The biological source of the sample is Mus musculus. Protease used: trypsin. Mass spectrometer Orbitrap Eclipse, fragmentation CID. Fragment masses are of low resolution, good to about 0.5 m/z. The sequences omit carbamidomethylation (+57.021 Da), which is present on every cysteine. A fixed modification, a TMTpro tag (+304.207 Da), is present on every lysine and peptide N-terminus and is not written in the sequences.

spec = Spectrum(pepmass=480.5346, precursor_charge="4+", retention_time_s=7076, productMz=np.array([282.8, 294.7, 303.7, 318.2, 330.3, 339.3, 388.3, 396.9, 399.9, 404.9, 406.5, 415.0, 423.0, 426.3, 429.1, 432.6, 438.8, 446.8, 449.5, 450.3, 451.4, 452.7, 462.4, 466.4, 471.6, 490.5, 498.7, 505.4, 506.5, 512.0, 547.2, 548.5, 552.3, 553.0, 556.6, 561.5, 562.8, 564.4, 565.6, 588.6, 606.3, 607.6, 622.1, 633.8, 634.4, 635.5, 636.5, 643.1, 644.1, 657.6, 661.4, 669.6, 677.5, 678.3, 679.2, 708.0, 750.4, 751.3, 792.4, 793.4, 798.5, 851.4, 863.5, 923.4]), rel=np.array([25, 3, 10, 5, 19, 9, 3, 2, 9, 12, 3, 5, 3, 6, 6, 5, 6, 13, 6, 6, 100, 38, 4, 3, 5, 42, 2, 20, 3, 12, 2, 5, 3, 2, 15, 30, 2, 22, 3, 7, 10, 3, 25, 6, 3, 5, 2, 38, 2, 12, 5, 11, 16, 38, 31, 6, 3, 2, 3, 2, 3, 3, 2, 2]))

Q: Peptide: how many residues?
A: Length: 12 residues.

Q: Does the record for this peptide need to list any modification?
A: No, nothing to report.

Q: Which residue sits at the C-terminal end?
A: The residue is lysine (K).

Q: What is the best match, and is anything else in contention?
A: TVTAMDVVYALK
Confidence: very strong, 99%

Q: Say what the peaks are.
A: y(1)+ = 451.4, y(2)+ = 564.4, y(2)++ = 282.8, y(3)+ = 635.5, y(4)+ = 798.5, y(4)++ = 399.9, y(7)++ = 556.6, y(8)++ = 622.1, y(9)++ = 657.6, y(10)++ = 708.0, b(2)+ = 505.4, b(3)+ = 606.3, b(3)++ = 303.7, b(4)+ = 677.5, b(4)++ = 339.3, b(5)++ = 404.9, b(6)+ = 923.4, b(6)++ = 462.4, b(7)++ = 512.0, b(8)++ = 561.5, b(9)++ = 643.1, b(10)++ = 678.3, b(10)-H2O++ = 669.6, b(2)+ isotope = 506.5, y(2)+ isotope = 565.6, y(3)+ isotope = 636.5

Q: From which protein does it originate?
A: Histone H4 (H4c1, P62806), residues 81 to 92 (other genes whose proteins hold it: 1).

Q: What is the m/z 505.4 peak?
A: It is b(2)+ at m/z 505.4: the first 2 residues (TV), charge 1+.

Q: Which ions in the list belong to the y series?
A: y1, y2, y3, y4, y7, y8, y9 and y10.

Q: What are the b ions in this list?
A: b2, b3, b4, b5, b6, b7, b8, b9 and b10.